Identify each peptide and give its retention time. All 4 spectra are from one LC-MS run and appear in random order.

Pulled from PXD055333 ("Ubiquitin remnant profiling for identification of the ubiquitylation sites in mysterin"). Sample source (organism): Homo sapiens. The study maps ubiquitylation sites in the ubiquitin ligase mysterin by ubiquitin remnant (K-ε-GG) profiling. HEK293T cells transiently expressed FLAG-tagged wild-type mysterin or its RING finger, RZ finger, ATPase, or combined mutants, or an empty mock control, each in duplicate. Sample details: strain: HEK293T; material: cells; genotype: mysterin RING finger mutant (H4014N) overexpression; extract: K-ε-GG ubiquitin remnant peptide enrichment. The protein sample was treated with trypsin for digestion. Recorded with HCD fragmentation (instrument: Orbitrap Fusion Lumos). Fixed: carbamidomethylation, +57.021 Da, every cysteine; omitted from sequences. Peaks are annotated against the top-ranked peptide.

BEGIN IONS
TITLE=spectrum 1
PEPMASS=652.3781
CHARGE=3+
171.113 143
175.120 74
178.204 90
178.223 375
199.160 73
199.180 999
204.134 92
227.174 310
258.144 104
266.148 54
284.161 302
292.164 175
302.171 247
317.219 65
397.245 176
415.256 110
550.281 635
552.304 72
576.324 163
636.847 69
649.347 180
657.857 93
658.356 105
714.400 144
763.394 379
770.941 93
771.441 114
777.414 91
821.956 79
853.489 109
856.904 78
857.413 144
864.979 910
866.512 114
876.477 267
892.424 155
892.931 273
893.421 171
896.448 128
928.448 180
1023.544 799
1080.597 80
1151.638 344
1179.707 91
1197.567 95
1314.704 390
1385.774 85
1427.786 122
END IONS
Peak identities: y1+ = 175.120; y4+ = 550.281; y5+ = 649.347; y6+ = 763.394; y7+ = 876.477; y8+ = 1023.544; y9+ = 1151.638; y9++ = 576.324; y10+ = 1314.704; y10++ = 657.857; y11+ = 1427.786; y11++ = 714.400; y12++ = 770.941; y14++ = 864.979; b2+ = 227.174; b4+ = 415.256; b4-H2O+ = 397.245; a2+ = 199.180; internal-IST-H2O = 284.161; internal-YK = 292.164; internal-IST = 302.171; y10++ M+1 = 658.356; y12++ M+1 = 771.441
Candidates, best first: {"LISTLIYKFLNVPMFR": "near certain, 99%"}
Elution time: 107.8 minutes

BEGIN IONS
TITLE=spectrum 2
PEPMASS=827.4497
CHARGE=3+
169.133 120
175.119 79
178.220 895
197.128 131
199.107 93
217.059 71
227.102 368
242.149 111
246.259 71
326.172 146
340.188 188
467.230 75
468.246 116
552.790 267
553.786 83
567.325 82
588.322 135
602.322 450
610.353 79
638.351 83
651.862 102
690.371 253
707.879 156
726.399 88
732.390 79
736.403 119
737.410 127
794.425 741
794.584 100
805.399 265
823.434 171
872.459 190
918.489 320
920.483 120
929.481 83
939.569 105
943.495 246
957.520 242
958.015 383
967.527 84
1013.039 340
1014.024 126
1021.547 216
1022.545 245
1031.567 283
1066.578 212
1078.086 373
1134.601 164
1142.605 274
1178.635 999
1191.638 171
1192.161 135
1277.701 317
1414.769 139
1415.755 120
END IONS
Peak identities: y1+ = 175.119; y4+ = 690.371; y5+ = 805.399; y6+ = 918.489; y7+ = 1031.567; y8+ = 1178.635; y9+ = 1277.701; y10+ = 1414.769; y10++ = 707.879; y13++ = 872.459; y15++ = 957.520; y16++ = 1021.547; y17++ = 1078.086; y18++ = 1142.605; y19+++ = 794.425; b2+ = 197.128; b3+ = 326.172; b7+ = 737.410; b10+ = 1066.578; b11++ = 602.322; b12++ = 651.862; y14-NH3++ = 920.483; y16-NH3++ = 1013.039; a2+ = 169.133; internal-PE-CO = 199.107; internal-PE = 227.102; internal-LQ = 242.149; internal-PEL = 340.188; internal-PELQ = 468.246; internal-PELQGL = 638.351; y15++ M+1 = 958.015
Candidates, best first: {"VPELQGLVTEHVFLLDK(gg)CLR": "near certain, 99%"}
Elution time: 88.3 minutes

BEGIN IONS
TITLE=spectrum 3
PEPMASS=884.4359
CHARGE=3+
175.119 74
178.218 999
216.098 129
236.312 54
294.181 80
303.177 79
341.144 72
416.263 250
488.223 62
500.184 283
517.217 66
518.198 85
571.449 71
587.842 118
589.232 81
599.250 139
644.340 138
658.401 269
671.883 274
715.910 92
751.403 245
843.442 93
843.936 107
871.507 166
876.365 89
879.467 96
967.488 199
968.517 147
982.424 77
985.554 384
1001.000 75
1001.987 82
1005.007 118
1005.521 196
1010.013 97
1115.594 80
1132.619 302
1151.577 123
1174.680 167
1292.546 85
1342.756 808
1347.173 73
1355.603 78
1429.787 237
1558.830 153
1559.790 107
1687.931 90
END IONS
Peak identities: y1+ = 175.119; y2+ = 303.177; y3+ = 416.263; y4+ = 658.401; y6+ = 871.507; y7+ = 985.554; y8+ = 1132.619; y10+ = 1342.756; y10++ = 671.883; y11+ = 1429.787; y12+ = 1558.830; y14++ = 879.467; b2+ = 216.098; y7-NH3+ = 968.517; y8-NH3+ = 1115.594; y16-NH3++ = 1001.000; b8-H2O+ = 876.365
Candidates, best first: {"QSSMTVMEAQESPLFNNVK(gg)LQR": "near certain, 99%"}
Elution time: 75.3 minutes

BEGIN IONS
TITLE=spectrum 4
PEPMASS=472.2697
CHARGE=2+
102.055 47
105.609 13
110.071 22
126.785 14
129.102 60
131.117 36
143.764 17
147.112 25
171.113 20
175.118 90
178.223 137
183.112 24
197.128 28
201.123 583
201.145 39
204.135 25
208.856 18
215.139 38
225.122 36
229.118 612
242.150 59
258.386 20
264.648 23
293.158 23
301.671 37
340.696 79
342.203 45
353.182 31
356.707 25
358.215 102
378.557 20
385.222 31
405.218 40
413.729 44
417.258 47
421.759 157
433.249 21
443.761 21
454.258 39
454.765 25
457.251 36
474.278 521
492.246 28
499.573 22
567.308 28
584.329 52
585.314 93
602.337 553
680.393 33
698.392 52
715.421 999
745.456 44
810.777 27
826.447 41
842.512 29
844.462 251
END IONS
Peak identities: y1+ = 175.118; y2+ = 417.258; y3+ = 474.278; y4+ = 602.337; y4++ = 301.671; y5+ = 715.421; y5++ = 358.215; y6+ = 844.462; b2+ = 229.118; b3+ = 342.203; y3-NH3+ = 457.251; y4-H2O+ = 584.329; y4-NH3+ = 585.314; y4-NH3++ = 293.158; y5-NH3+ = 698.392; y6-H2O+ = 826.447; y6-H2O++ = 413.729; a2+ = 201.123; internal-LQ = 242.150; E immonium = 102.055
Candidates, best first: {"VELQGK(gg)R": "near certain, 99%"}
Elution time: 31.3 minutes